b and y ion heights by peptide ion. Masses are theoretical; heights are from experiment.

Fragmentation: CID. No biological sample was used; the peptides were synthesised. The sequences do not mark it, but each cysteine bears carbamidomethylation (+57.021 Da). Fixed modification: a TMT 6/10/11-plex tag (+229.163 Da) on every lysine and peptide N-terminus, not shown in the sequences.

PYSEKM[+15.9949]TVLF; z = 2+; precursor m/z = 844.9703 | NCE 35
490.286	6	b2+
532.313	9	b5++
577.318	4	b3+
605.831	8	b6++
626.322	1	y5+
656.355	34	b7++
706.361	92	b4+
762.431	100	b9++
983.580	7	y6+
1063.619	4	b5+
1112.622	2	y7+
1199.654	5	y8+
1362.718	1	y9+

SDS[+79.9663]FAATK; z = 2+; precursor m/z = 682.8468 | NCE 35
310.202	3	y4++
317.202	12	b1+
376.276	80	y1+
432.229	94	b2+
467.236	58	y6++
477.323	45	y2+
524.749	16	y7++
548.361	62	y3+
599.228	23	b3+
619.398	81	y4+
746.296	7	b4+
766.466	100	y5+
817.333	28	b5+
888.370	27	b6+
933.464	41	y6+
989.418	14	b7+
1048.491	3	y7+

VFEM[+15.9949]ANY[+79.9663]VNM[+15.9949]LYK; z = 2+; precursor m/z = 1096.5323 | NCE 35
329.239	20	b1+
376.276	73	y1+
476.307	34	b2+
539.339	63	y2+
605.350	100	b3+
628.303	7	y7++
652.423	42	y3+
685.325	3	y8++
720.843	2	y9++
752.385	42	b4+
799.459	19	y4+
823.422	27	b5+
858.882	4	y11++
913.501	45	y5+
932.417	7	y12++
937.465	14	b6+
1012.570	41	y6+
1180.495	30	b7+
1255.599	22	y7+
1279.563	30	b8+
1369.642	35	y8+
1393.606	20	b9+
1440.680	38	y9+
1540.641	18	b10+
1587.715	28	y10+
1653.726	21	b11+
1716.758	8	y11+
1816.789	36	b12+
1863.826	27	y12+

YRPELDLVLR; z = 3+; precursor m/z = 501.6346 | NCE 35
175.119	42	y1+
275.171	18	b2++
288.203	35	y2+
323.697	1	b3++
364.737	3	y6++
387.271	18	y3+
388.219	58	b4++
393.234	7	b1+
429.258	4	y7++
444.761	19	b5++
477.785	17	y8++
549.335	9	b2+
555.835	5	y9++
558.816	35	b7++
608.350	71	b8++
615.382	42	y5+
646.387	2	b3+
664.892	100	b9++
728.466	21	y6+
775.430	1	b4+
857.509	2	y7+
888.514	1	b5+
954.562	6	y8+
1116.625	3	b7+
1215.693	4	b8+

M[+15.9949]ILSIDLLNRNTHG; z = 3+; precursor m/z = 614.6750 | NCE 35
213.098	7	y2+
428.189	13	y4+
462.754	73	y8++
490.290	7	b2+
520.268	33	y9++
576.810	40	y10++
584.290	47	y5+
603.374	20	b3+
690.406	13	b4+
698.333	27	y6+
707.918	13	b10++
733.410	13	y13++
764.940	20	b11++
811.417	27	y7+
815.463	100	b12++
918.517	40	b6+
1031.601	7	b7+
1039.528	7	y9+